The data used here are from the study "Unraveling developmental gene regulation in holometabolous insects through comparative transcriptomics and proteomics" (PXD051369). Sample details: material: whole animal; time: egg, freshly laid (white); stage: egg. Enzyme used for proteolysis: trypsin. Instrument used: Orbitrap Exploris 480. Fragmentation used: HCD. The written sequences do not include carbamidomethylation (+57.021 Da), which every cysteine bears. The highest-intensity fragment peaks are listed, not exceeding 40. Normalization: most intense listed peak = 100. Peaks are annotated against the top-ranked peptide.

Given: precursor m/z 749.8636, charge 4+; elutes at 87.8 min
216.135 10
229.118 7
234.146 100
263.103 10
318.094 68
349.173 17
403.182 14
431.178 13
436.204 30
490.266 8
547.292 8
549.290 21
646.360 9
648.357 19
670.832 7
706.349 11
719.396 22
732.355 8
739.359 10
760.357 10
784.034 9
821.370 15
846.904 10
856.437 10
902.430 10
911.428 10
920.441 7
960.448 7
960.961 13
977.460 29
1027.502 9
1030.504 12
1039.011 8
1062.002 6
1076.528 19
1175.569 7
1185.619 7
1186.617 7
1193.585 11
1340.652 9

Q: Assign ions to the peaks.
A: 234.146 -> y(2)+ +SK | 349.173 -> y(3)+ +N(+0.98) | 436.204 -> y(4)+ +S | 549.290 -> y(5)+ +I | 648.357 -> y(6)+ +V | 719.396 -> y(7)+ +A | 1193.585 -> y(11)+ | 1340.652 -> y(12)+ +F | 670.832 -> y(12)++ | 739.359 -> y(13)++ +H | 846.904 -> y(15)++ +NT | 911.428 -> y(16)++ +E | 960.961 -> y(17)++ +V | 1039.011 -> y(19)++ +GV | 318.094 -> b(3)+ +SDD | 431.178 -> b(4)+ +I | 706.349 -> b(6)+ +KF | 821.370 -> b(7)+ +D | 920.441 -> b(8)+ +V | 977.460 -> b(9)+ +G | 1076.528 -> b(10)+ +V | 902.430 -> b(16)++ | 216.135 -> y(2)-H2O+ | 1175.569 -> y(11)-H2O+ | 1062.002 -> b(19)-H2O++ | 403.182 -> a(4)+ | 229.118 -> int. DI | 263.103 -> int. FD | 490.266 -> int. KFDV

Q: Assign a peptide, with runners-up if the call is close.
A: SDDIKFDVGVVENTHFYSSHAVISN(+0.98)SK
Estimated confidence: 99%

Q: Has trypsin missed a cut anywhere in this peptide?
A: Cleavage did not occur after K5; the total is 1.